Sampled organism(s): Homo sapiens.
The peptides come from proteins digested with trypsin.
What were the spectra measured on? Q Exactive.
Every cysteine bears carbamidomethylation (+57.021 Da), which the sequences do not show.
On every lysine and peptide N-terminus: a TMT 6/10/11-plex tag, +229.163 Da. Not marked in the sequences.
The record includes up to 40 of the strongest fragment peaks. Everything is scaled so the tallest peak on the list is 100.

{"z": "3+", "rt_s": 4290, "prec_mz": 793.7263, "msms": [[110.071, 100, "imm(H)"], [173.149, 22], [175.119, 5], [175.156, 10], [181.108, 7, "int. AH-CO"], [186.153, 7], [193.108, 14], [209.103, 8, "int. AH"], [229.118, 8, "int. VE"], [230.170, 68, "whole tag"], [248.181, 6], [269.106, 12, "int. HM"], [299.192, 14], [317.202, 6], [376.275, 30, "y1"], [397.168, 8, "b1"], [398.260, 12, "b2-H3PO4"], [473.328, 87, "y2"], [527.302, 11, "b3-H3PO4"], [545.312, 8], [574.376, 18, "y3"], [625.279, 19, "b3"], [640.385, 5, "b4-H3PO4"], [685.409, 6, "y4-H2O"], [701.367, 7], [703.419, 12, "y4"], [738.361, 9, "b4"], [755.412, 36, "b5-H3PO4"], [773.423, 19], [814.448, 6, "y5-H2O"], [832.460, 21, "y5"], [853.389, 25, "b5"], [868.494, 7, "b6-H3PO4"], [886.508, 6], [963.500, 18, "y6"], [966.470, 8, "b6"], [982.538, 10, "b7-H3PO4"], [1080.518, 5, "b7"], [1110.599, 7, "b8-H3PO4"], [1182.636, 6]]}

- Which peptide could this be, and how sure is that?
  1) S(+79.97)VELDLNQAHMEETPK (prob. 99%)

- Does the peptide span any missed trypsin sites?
  No, none.

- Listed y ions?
  y1, y2, y3, y4, y5 and y6.

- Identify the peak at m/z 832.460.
  What appears at m/z 832.460 is y5, namely the last 5 residues (EETPK), charge 1+.